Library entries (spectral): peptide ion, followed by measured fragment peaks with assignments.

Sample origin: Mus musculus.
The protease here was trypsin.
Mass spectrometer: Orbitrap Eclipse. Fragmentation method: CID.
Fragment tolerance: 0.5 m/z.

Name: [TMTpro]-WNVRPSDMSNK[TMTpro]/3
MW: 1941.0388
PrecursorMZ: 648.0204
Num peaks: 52
305.3 1
388.2 1
418.3 2
430.7 2
451.4 3 y1
531.4 1
533.9 2
541.6 1
565.3 2
580.5 33 b7²⁺
605.3 1
606.3 1
620.2 1
625.5 1
626.6 2
627.5 1
638.8 1
642.2 1
704.6 1
726.3 1
727.0 1
755.3 3
782.8 2
783.6 17 y4
819.8 2
843.7 3 b4-NH3
847.4 1
855.7 3
856.9 3
857.5 1
858.5 1
878.4 1
882.7 5
884.9 9
891.5 36
893.9 100
906.8 1
907.4 3
908.2 1
908.9 1
985.6 1
1004.4 2
1082.7 3 y7
1083.6 1 y7 isotope
1134.7 3
1135.8 2
1136.7 1
1138.8 2
1139.7 1
1140.7 1
1141.8 2
1159.8 2 b7
Match confidence: almost certain, 99%

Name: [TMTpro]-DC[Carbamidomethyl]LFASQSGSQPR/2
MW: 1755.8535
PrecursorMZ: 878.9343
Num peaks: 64
325.3 15
388.5 41
400.5 15
469.4 16
631.8 25
638.8 20
687.3 23
690.3 18
693.3 48 b3
704.8 19
709.4 25
723.5 19
728.0 29
733.4 18
752.2 36
774.7 25
778.6 21
780.8 21
789.7 27
791.1 17
798.3 15
805.7 26
809.6 20
829.1 38
834.4 19
835.8 43
838.0 40
840.6 74 b4
847.0 82
848.9 60
857.0 16
859.2 37
861.2 100
862.5 54
917.4 54 y9
918.2 48
930.6 15
957.2 19
1019.3 19
1064.5 17 y10
1084.4 21
1175.4 17
1205.0 16
1227.7 29
1232.5 16
1239.2 15
1242.3 21
1257.0 15
1337.7 48 y12
1350.9 27
1413.9 14
1485.7 79 b11
1528.2 15
1579.5 21
1596.0 40
1596.8 35
1598.3 25
1599.8 22
1600.7 40
1601.6 49
1602.5 40
1606.8 17
1630.7 22
1678.3 15
Match confidence: almost certain, 98%

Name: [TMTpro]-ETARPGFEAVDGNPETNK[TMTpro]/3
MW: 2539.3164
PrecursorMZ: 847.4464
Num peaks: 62
266.1 6
329.4 6
451.2 9 y1
465.2 6
475.3 10
588.5 29 b3-H2O
601.6 6
606.4 12 b3
632.2 12 b9²⁺
636.8 22
645.9 6 y15³⁺
649.1 11
666.3 20
686.0 25
701.3 21
730.5 51 b11-H2O²⁺ or y11-H2O²⁺
734.2 31
739.5 92 y11²⁺ or b11²⁺
745.4 28 b4-NH3
776.7 21
796.7 8
814.8 22
820.5 47
824.5 56
825.3 50
826.0 8
827.1 45
829.5 24
839.3 8
871.5 7
892.6 20 y5
893.5 6 y5 isotope
906.5 8
938.4 33 b15²⁺
967.6 6
988.5 49 b16²⁺
1036.6 11 b17-H2O²⁺
1046.3 55
1055.7 34
1062.6 9
1063.7 44 y7 or b7
1099.7 18
1118.0 22
1169.5 33
1171.1 14
1175.9 30
1179.0 5 y8
1184.6 39
1190.8 100
1191.9 70
1193.2 43
1194.0 60
1204.7 18
1207.5 10
1209.5 8
1322.7 20
1345.5 9
1348.0 7
1477.9 38 y11 or b11
1478.7 10
1512.8 11
1648.7 14
Match confidence: almost certain, 99%

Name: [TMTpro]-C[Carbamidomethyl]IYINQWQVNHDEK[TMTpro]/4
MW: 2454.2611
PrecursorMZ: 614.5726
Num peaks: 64
371.4 29
428.0 28
451.3 20 y1
454.1 9
473.8 11
484.9 9
496.7 8 y9³⁺
523.6 41 y6²⁺
529.3 8
534.8 36 y10³⁺
537.7 13
538.8 23
546.9 18
549.0 39
566.6 21
572.6 20
578.6 39
580.1 10
587.7 60 y7²⁺
595.0 6
597.9 8
599.4 10
600.9 7
603.5 30
606.1 28
629.7 27
630.4 7
633.9 11
634.7 11
637.7 17
642.1 29 b7²⁺
653.3 6
663.7 9
669.0 9
677.1 8
679.4 10
680.8 100 y8²⁺
684.7 8
696.8 9
698.9 17
703.0 11
706.1 13 b8²⁺
715.7 8
721.9 16
733.2 11
736.2 14
738.2 10
738.9 21
741.3 42 b3
742.2 76
743.4 7
744.2 13
744.8 9
767.6 6
792.9 30
793.9 8
795.6 16
799.3 10
801.7 78 y10²⁺
841.2 8
849.9 13
854.5 20 b4
855.4 7 b4 isotope
858.4 31 y11²⁺
Match confidence: almost certain, 99%